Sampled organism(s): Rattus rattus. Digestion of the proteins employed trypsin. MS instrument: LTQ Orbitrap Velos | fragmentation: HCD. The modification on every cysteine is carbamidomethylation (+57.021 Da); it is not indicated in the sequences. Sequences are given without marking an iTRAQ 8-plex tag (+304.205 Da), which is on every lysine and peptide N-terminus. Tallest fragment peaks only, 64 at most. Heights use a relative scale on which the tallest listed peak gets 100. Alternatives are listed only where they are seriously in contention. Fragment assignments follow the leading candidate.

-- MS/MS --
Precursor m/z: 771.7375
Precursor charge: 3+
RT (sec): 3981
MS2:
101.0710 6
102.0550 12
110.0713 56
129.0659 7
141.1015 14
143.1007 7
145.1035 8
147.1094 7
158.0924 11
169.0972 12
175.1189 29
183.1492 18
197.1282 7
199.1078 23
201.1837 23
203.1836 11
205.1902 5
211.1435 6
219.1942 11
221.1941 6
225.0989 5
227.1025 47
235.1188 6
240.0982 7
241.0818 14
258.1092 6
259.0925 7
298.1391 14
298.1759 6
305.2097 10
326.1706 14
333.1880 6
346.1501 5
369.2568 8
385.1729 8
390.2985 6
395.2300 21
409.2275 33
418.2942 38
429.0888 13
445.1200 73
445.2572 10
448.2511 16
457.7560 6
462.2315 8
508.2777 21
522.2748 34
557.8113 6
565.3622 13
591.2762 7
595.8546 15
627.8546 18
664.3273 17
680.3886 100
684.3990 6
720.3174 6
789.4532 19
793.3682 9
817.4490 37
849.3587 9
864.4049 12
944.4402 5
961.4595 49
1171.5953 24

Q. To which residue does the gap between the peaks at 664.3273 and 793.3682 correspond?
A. Gap: 129.0409 | Match: glutamate (E) | Residue mass: 129.0426

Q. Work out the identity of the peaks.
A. y1 = 175.1189, y4 = 448.2511, y6 = 664.3273, y7 = 793.3682, y8 = 864.4049, y9 = 961.4595, y11 = 1171.5953, b1 = 418.2942, b2 = 565.3622, b3 = 680.3886, b4 = 817.4490, b4²⁺ = 409.2275, b5²⁺ = 457.7560, b6²⁺ = 522.2748, y1-NH3 = 158.0924, y9-NH3 = 944.4402, a1 = 390.2985, a4 = 789.4532, int PA-CO = 141.1015, int PA = 169.0972, int PI-CO = 183.1492, int VP = 197.1282, int PE-CO = 199.1078, int PI = 211.1435, int PE = 227.1025, int HP = 235.1188, int PAE = 298.1391, int PEV = 326.1706, int PAES = 385.1729, int PIPAE = 508.2777, E immonium = 102.0550, H immonium = 110.0713, cleaved tag = 305.2097

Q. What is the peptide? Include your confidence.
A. {"LFDHPEVPIPAESESVSR": "very strong"}

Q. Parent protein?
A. Fatty acid synthase (Fasn, P12785, Rattus norvegicus), residues 968 to 985.

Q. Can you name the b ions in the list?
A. b1, b2, b3, b4, b5 and b6.